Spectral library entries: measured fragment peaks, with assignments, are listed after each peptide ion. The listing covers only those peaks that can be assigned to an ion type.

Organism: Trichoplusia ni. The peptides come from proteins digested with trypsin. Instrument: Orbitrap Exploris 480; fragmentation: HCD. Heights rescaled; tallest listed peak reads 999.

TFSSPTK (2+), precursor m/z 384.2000
120.082 / 367 [imm F]
129.103 / 153 [y1-H2O]
147.114 / 139 [y1]
199.109 / 107 [internal-PT]
221.130 / 999 [a2]
248.162 / 113 [y2]
249.125 / 80 [b2]
345.216 / 377 [y3]
432.250 / 160 [y4]
501.269 / 92 [y5-H2O]
519.281 / 478 [y5]
666.352 / 134 [y6]
Certainty: almost certain

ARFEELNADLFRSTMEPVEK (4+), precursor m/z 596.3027
120.082 / 505 [imm F]
129.103 / 346 [y1-H2O]
130.087 / 139 [y1-NH3]
147.114 / 186 [y1]
169.135 / 91 [internal-PV-CO]
197.130 / 112 [internal-PV]
211.121 / 55 [b2-NH3]
228.147 / 63 [b2]
258.147 / 270 [y2-H2O]
276.157 / 274 [y2]
326.173 / 88 [internal-EPV]
375.222 / 56 [y3]
466.238 / 52 [b8^2+]
472.279 / 333 [y4]
504.259 / 285 [b4]
605.311 / 112 [a5]
612.311 / 239 [y10^2+]
633.303 / 999 [b5]
668.854 / 178 [y11^2+]
717.358 / 69 [y12-H2O^2+]
726.369 / 315 [y12^2+]
746.390 / 241 [b6]
761.884 / 280 [y13^2+]
762.388 / 300 [y13^2+ 13C]
810.399 / 120 [y14-NH3^2+]
818.910 / 217 [y14^2+]
860.435 / 193 [b7]
1029.479 / 61 [b9-NH3]
Certainty: highly likely

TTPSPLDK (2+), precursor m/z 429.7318
129.103 / 101 [y1-H2O]
130.087 / 999 [y1-NH3]
147.114 / 103 [y1]
175.109 / 948 [a2]
183.151 / 60 [internal-PL-CO]
185.093 / 223 [b2-H2O]
203.104 / 423 [b2]
211.146 / 56 [internal-PL]
236.643 / 40 [y4^2+]
244.131 / 38 [y2-H2O]
245.115 / 23 [y2-NH3]
262.141 / 223 [y2]
282.146 / 29 [b3-H2O]
319.682 / 15 [y6-H2O^2+]
326.173 / 234 [internal-PLD]
328.686 / 513 [y6^2+]
375.226 / 76 [y3]
379.211 / 24 [y7^2+]
395.231 / 75 [internal-PSPL]
413.206 / 73 [internal-SPLD]
454.268 / 72 [y4-H2O]
472.279 / 976 [y4]
510.259 / 131 [internal-PSPLD]
541.301 / 79 [y5-H2O]
559.312 / 397 [y5]
638.354 / 97 [y6-H2O]
656.366 / 945 [y6]
Certainty: almost certain

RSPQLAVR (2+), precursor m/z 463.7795
157.110 / 228 [y1-H2O]
158.093 / 222 [y1-NH3]
175.120 / 999 [y1]
227.115 / 93 [b2-NH3]
244.141 / 93 [b2]
257.163 / 168 [y2-NH3]
291.673 / 127 [b5^2+]
327.193 / 88 [b6^2+]
342.216 / 95 [y6^2+]
454.778 / 302 [precursor-H2O^2+]
455.270 / 961 [precursor-NH3^2+]
469.256 / 198 [b4]
565.315 / 84 [b5-NH3]
582.338 / 201 [b5]
625.383 / 136 [a6]
653.378 / 543 [b6]
683.427 / 620 [y6]
724.452 / 413 [a7]
752.449 / 277 [b7]
770.457 / 473 [y7]
Certainty: almost certain

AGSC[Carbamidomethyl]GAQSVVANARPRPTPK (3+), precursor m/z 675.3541
127.051 / 24 [internal-GS-H2O]
129.067 / 117 [b2]
133.044 / 182 [imm C(cam)]
145.062 / 26 [internal-GS]
198.089 / 38 [b3-H2O]
216.099 / 64 [b3]
218.061 / 53 [internal-C[Carbamidomethyl]G]
220.076 / 32 [internal-SC[Carbamidomethyl]-CO]
244.167 / 25 [y2]
248.071 / 65 [internal-SC[Carbamidomethyl]]
287.083 / 54 [internal-GSC[Carbamidomethyl]-H2O]
289.098 / 75 [internal-C[Carbamidomethyl]GA]
305.093 / 49 [internal-GSC[Carbamidomethyl]]
348.135 / 37 [a4]
358.120 / 54 [b4-H2O]
376.130 / 40 [b4]
415.142 / 35 [b5-H2O]
433.152 / 23 [b5]
486.179 / 39 [b6-H2O]
554.327 / 52 [y10^2+]
603.660 / 65 [y17^3+]
603.861 / 103 [y11^2+]
653.395 / 120 [y12^2+]
669.689 / 23 [precursor-NH3^3+]
688.400 / 42 [y13-NH3^2+]
695.424 / 42 [y6]
696.912 / 536 [y13^2+]
751.936 / 28 [y14-H2O^2+]
752.430 / 139 [y14-NH3^2+]
760.940 / 645 [y14^2+]
787.949 / 47 [y15-NH3^2+]
796.461 / 358 [y15^2+]
815.967 / 31 [y16-H2O^2+]
816.459 / 138 [y16-NH3^2+]
824.972 / 999 [y16^2+]
896.475 / 40 [y17-NH3^2+]
904.987 / 230 [y17^2+]
948.504 / 83 [y18^2+]
977.014 / 49 [y19^2+]
1090.619 / 30 [y10-NH3]
1189.688 / 22 [y11-NH3]
Certainty: almost certain

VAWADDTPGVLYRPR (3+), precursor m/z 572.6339
143.119 / 267 [a2]
155.083 / 21 [internal-PG]
159.093 / 999 [imm W]
171.114 / 161 [b2]
175.120 / 56 [y1]
230.130 / 154 [internal-AW-CO]
231.063 / 24 [internal-DD]
254.152 / 24 [internal-PGV]
255.147 / 20 [y2-NH3]
258.125 / 159 [internal-AW]
272.174 / 86 [y2]
302.100 / 28 [internal-ADD]
332.111 / 19 [internal-DDT]
357.194 / 60 [b3]
403.149 / 24 [internal-ADDT]
428.231 / 21 [b4]
430.762 / 24 [y7^2+]
470.775 / 68 [y8-NH3^2+]
479.288 / 520 [y8^2+]
521.303 / 32 [y9-NH3^2+]
529.812 / 809 [y9^2+]
574.312 / 33 [y4-NH3]
578.321 / 37 [y10-H2O^2+]
578.818 / 40 [y10-NH3^2+]
587.326 / 379 [y10^2+]
591.341 / 40 [y4]
635.837 / 40 [y11-H2O^2+]
644.840 / 486 [y11^2+]
671.353 / 46 [y12-H2O^2+]
680.359 / 917 [y12^2+]
687.398 / 67 [y5-NH3]
704.427 / 54 [y5]
762.390 / 21 [b14-H2O^2+]
764.889 / 37 [y13-NH3^2+]
773.399 / 359 [y13^2+]
773.900 / 378 [y13^2+ 13C]
799.912 / 23 [y14-H2O^2+]
808.918 / 175 [y14^2+]
809.419 / 191 [y14^2+ 13C]
843.489 / 34 [y7-NH3]
860.514 / 36 [y7]
940.544 / 124 [y8-NH3]
957.569 / 138 [y8]
Certainty: almost certain